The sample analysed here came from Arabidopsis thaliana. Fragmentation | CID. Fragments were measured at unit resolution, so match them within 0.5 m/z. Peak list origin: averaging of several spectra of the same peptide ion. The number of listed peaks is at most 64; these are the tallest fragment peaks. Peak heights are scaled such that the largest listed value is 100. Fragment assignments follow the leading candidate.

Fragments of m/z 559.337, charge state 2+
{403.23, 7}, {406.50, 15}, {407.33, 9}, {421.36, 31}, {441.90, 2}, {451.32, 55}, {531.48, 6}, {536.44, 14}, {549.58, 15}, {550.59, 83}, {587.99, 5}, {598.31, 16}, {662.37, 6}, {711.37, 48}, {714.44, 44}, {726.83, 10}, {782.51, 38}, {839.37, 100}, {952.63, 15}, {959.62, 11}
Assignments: y7 (714.44) | b3 +(+304.21)-VHG (598.31) | b4 +L (711.37) | b5 +A (782.51) | b6 +G (839.37) | b7 +I (952.63) | p-18^2 (550.59)
Plausible peptides:
1. (+304.21)-VHGLAGIF 99%
Calculated mass: 1116.6598 Da; Explained intensity: 65%; Bond coverage: 6 of 7; Source protein: Glycine dehydrogenase (decarboxylating) 1, mitochondrial (GLDP1, Q94B78); Residues: 431-438; Organism: Arabidopsis thaliana